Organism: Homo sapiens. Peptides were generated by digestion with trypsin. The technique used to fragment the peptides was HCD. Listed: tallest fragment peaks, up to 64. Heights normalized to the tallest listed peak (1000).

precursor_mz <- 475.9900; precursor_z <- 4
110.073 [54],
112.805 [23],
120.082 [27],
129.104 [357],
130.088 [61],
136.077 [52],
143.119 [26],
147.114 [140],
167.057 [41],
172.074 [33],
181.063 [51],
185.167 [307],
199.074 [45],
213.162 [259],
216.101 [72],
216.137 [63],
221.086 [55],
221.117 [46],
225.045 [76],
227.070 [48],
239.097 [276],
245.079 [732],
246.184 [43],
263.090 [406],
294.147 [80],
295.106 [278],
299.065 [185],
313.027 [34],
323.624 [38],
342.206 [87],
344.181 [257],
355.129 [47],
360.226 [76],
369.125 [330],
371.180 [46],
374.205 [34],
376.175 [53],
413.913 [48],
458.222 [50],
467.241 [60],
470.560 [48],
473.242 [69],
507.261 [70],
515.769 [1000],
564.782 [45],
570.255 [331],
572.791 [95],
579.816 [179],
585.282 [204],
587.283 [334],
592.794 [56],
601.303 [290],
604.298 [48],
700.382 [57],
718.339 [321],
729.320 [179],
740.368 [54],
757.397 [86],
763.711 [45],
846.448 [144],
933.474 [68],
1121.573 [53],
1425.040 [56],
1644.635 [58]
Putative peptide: KSQENLGNPSKNEDNVK 0.99
Modified residues: none
Chemical formula: C77H129N25O31
Calculated monoisotopic mass: 1899.9286 Da
Precursor error: +1.2 ppm
Explained intensity: 56%
Cleavages seen: 13 of 16
Source protein: Protein FAM234A (FAM234A, Q9H0X4)
Organism: Homo sapiens
Neutral mass: 1899.931 Da
Order not fixed by the main ion series: K1-S2, Q3-E4, E13-D14
What each peak is:
110.073 [54] none,
112.805 [23] none,
120.082 [27] none,
129.104 [357] y1-H2O,
130.088 [61] y1-NH3,
136.077 [52] none,
143.119 [26] none,
147.114 [140] y1,
167.057 [41] none,
172.074 [33] internal GN,
181.063 [51] none,
185.167 [307] none,
199.074 [45] none,
213.162 [259] none,
216.101 [72] internal SQ,
216.137 [63] b2,
221.086 [55] none,
221.117 [46] none,
225.045 [76] none,
227.070 [48] internal ED-H2O,
239.097 [276] none,
245.079 [732] internal ED,
246.184 [43] y2,
263.090 [406] none,
294.147 [80] b5++,
295.106 [278] none,
299.065 [185] none,
313.027 [34] none,
323.624 [38] none,
342.206 [87] none,
344.181 [257] y9+++,
355.129 [47] none,
360.226 [76] y3,
369.125 [330] none,
371.180 [46] none,
374.205 [34] none,
376.175 [53] none,
413.913 [48] none,
458.222 [50] none,
467.241 [60] y8++,
470.560 [48] none,
473.242 [69] b4,
507.261 [70] y9-NH3++,
515.769 [1000] y9++,
564.782 [45] none,
570.255 [331] b5-NH3,
572.791 [95] y10++,
579.816 [179] none,
585.282 [204] none,
587.283 [334] b5,
592.794 [56] y11-NH3++,
601.303 [290] y11++,
604.298 [48] y5,
700.382 [57] none,
718.339 [321] y6,
729.320 [179] none,
740.368 [54] b7-NH3,
757.397 [86] b7,
763.711 [45] none,
846.448 [144] y7,
933.474 [68] y8,
1121.573 [53] none,
1425.040 [56] none,
1644.635 [58] none